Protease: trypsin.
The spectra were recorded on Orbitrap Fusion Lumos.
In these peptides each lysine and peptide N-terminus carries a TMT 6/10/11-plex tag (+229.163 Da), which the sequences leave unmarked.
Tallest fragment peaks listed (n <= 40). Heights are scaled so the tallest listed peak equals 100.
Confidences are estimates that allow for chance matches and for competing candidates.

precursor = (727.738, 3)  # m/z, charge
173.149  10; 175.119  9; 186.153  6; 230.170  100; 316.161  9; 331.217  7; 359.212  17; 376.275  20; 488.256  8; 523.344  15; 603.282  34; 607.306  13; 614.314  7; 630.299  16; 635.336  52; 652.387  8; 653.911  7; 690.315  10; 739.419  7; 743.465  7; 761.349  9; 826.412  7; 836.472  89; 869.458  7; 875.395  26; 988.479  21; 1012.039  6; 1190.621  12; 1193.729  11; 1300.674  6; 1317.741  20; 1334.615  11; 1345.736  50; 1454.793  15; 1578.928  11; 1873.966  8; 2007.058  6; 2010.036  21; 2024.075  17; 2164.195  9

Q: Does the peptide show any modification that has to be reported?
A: No reportable modification.

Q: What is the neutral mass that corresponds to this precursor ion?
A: By the relation M = (m/z − 1.00728) × 3, M is 2180.192 Da.

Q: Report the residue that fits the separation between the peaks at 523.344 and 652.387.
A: The difference is 129.043, which corresponds to glutamate (E), residue mass 129.043.

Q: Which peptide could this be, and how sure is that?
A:
1. EEDSANLKPSEFK 0.99

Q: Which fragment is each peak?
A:
230.170  tag ion
331.217  a1
359.212  b1
376.275  y1
488.256  b2
523.344  y2
603.282  b3
652.387  y3
653.911  y7++
690.315  b4
739.419  y4
761.349  b5
836.472  y5
875.395  b6
988.479  b7
1193.729  y6
1317.741  a8
1345.736  b8
1578.928  y10